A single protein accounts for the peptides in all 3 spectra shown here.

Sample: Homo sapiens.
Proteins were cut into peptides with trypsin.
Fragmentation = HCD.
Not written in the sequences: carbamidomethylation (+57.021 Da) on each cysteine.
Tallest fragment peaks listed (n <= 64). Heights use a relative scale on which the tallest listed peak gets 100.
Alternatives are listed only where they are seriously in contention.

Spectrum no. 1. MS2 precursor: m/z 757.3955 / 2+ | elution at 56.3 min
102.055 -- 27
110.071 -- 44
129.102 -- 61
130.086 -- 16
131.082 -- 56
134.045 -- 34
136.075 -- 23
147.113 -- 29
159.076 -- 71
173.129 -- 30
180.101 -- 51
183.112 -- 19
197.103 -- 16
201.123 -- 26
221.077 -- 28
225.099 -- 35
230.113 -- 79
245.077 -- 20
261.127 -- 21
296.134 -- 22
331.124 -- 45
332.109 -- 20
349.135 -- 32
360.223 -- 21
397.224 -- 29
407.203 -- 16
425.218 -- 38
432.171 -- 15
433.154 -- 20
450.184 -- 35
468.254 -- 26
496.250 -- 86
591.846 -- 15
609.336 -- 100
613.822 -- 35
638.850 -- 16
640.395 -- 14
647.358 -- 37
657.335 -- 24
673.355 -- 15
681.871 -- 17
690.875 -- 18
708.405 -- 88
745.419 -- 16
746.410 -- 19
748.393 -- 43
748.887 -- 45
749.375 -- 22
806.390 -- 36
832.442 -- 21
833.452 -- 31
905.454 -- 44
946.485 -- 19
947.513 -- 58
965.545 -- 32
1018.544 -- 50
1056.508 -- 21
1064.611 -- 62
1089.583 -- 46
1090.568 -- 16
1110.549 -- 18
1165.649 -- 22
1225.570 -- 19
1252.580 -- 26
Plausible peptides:
1) VTSHAIVKEVTQSD (prob. 99%)
Fragment matches:
134.05,y1
221.08,y2
349.14,y3
450.18,y4
806.39,y7
905.45,y8
1018.54,y9
1089.58,y10
613.82,y11++
657.34,y12++
201.12,b2
425.22,b4
496.25,b5
609.34,b6
708.41,b7
965.55,b9
1064.61,b10
1165.65,b11
647.36,b12++
690.88,b13++
331.12,y3-H2O
332.11,y3-NH3
432.17,y4-H2O
433.15,y4-NH3
183.11,b2-H2O
407.20,b4-H2O
638.85,b12-NH3++
681.87,b13-H2O++
173.13,a2
468.25,a5
748.39,precursor-H2O++
748.89,precursor-NH3++
197.10,int SH-CO
225.10,int SH
230.11,int TQ
296.13,int SHA
102.06,imm. E
110.07,imm. H

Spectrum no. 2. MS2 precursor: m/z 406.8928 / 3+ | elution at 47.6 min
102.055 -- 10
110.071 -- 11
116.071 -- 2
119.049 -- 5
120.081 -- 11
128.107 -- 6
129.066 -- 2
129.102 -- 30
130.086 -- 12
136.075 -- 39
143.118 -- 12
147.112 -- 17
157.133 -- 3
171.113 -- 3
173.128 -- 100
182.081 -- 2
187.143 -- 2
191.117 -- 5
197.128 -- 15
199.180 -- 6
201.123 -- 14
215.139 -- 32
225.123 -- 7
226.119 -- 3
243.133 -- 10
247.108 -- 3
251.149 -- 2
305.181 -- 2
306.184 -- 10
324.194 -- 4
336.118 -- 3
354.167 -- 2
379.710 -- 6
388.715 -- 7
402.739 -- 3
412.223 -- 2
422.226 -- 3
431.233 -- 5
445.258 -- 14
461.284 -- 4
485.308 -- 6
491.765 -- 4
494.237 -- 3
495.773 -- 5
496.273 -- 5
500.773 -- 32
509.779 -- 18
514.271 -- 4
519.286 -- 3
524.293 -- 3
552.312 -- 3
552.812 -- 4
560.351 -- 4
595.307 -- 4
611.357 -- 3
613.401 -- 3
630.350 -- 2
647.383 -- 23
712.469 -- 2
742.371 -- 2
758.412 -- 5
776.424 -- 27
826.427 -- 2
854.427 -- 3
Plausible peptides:
1) SIELESVRGTK (prob. 99%)
Fragment matches:
147.11,y1
305.18,y3
461.28,y4
560.35,y5
647.38,y6
324.19,y6++
776.42,y7
388.72,y7++
445.26,y8++
509.78,y9++
201.12,b2
129.10,y1-H2O
130.09,y1-NH3
116.07,y2-NH3++
630.35,y6-NH3
758.41,y7-H2O
379.71,y7-H2O++
500.77,y9-H2O++
173.13,a2
215.14,int IE-CO
225.12,int IE-H2O
243.13,int IE
102.06,imm. E

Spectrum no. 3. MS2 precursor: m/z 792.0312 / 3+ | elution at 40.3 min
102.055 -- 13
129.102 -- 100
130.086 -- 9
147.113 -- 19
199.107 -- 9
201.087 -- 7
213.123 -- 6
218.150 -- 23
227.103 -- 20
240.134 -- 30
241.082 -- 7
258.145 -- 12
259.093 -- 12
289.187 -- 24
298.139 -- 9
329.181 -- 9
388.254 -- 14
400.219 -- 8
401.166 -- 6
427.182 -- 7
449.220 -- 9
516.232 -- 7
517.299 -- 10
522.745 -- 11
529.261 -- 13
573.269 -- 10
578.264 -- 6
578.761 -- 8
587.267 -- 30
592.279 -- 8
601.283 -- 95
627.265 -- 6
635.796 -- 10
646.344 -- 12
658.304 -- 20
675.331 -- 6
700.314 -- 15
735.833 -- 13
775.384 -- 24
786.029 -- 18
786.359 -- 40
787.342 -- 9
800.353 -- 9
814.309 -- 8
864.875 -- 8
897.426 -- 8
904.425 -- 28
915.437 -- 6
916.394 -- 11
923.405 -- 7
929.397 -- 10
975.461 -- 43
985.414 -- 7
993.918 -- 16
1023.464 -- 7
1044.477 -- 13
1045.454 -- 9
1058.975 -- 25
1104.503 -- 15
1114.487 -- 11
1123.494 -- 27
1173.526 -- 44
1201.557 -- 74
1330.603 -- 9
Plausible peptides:
1) KEAAEEKEEEPEAEEEEVAAK (prob. 99%)
Fragment matches:
147.11,y1
218.15,y2
289.19,y3
388.25,y4
517.30,y5
646.34,y6
775.38,y7
904.43,y8
975.46,y9
1104.50,y10
1201.56,y11
601.28,y11++
1330.60,y12
1023.46,y18++
1058.98,y19++
1123.49,y20++
258.15,b2
329.18,b3
400.22,b4
529.26,b5
658.30,b6
915.44,b8
1044.48,b9
522.75,b9++
1173.53,b10
587.27,b10++
635.80,b11++
700.31,b12++
735.83,b13++
800.35,b14++
864.88,b15++
929.40,b16++
993.92,b17++
1114.49,b20++
129.10,y1-H2O
130.09,y1-NH3
592.28,y11-H2O++
240.13,b2-H2O
897.43,b8-H2O
449.22,b8-H2O++
578.26,b10-H2O++
985.41,b17-NH3++
786.03,precursor-H2O+++
786.36,precursor-NH3+++
199.11,int EP-CO
201.09,int EA
227.10,int EP
241.08,int EE-H2O
259.09,int EE
298.14,int PEA
401.17,int EAAE
427.18,int EPEA
516.23,int EEKE
102.06,imm. E
578.76,b10-H2O++ M+1

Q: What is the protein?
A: Neurofilament medium polypeptide (NEFM, P07197).

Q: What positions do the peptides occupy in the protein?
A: SIELESVRGTK (328-338), KEAAEEKEEEPEAEEEEVAAK (489-509), VTSHAIVKEVTQSD (903-916).

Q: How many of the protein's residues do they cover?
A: The coverage comes to 46 of 916 residues, or 5%.